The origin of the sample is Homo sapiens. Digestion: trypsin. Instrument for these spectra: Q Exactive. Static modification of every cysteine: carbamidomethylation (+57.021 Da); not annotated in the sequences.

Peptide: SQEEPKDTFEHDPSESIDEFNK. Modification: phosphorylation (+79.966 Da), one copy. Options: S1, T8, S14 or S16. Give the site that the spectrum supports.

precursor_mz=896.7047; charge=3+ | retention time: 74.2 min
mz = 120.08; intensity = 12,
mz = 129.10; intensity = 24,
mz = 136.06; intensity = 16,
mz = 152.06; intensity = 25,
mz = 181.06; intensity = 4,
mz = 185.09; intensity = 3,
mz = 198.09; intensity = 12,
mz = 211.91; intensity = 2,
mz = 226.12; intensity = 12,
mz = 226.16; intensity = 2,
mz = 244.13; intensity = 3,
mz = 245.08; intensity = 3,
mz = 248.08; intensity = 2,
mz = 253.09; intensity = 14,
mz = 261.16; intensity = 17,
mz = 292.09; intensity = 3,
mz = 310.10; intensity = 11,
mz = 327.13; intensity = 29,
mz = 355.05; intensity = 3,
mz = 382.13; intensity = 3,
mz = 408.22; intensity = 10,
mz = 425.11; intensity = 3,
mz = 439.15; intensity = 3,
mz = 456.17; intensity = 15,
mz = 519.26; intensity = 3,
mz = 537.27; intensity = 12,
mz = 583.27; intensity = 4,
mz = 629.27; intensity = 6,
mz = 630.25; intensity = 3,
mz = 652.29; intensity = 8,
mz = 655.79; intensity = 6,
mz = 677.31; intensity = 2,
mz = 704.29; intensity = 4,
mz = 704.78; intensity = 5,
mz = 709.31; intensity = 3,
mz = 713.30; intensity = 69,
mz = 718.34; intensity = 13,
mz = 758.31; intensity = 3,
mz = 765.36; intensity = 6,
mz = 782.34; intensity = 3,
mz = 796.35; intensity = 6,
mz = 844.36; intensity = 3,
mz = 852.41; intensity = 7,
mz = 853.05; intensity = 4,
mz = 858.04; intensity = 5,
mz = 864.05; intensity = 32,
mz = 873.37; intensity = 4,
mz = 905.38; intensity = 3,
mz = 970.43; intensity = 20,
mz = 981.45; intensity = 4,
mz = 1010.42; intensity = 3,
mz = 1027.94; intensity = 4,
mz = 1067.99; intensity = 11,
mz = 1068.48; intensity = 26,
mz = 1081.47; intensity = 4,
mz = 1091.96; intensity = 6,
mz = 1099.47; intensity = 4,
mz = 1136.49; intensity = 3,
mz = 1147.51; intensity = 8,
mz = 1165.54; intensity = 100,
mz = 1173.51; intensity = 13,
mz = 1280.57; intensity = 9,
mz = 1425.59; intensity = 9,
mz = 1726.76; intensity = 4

S[+79.9663]QEEPKDTFEHDPSESIDEFNK, with S1 as the site. Looking at b3 at 425.11 and y18^2 at 1067.99, the match is with S1, not with T8. Compatible with y18^2 at 1067.99, y9 at 1068.48 and y10 at 1165.54: S1. Not compatible: S14. Fits S1, not S16: y18^2 at 1067.99, y9 at 1068.48 and y10 at 1165.54.

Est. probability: 0.99
Labelled peaks: 261.16 = y2, 408.22 = y3, 537.27 = y4, 652.29 = y5, 765.36 = y6, 852.41 = y7, 981.45 = y8, 1068.48 = y9, 1165.54 = y10, 583.27 = y10^2, 1280.57 = y11, 709.31 = y12^2, 1067.99 = y18^2, 425.11 = b3, 704.78 = b11^2, 129.10 = y1-H2O, 244.13 = y2-NH3, 519.26 = y4-H2O, 1147.51 = y10-H2O, 198.09 = b2-H3PO4, 327.13 = b3-H3PO4, 456.17 = b4-H3PO4, 796.35 = b7-H3PO4, 439.15 = b7-NH3^2, 1173.51 = b10-H3PO4, 655.79 = b11-H3PO4^2, 1425.59 = b12-H3PO4, 713.30 = b12-H3PO4^2, 1091.96 = b19-H3PO4^2, 864.05 = p-H3PO4^3, 185.09 = internal PS, 245.08 = internal DE, 253.09 = internal HD, 382.13 = internal EHD, 718.34 = internal PKDTFE, 120.08 = F immonium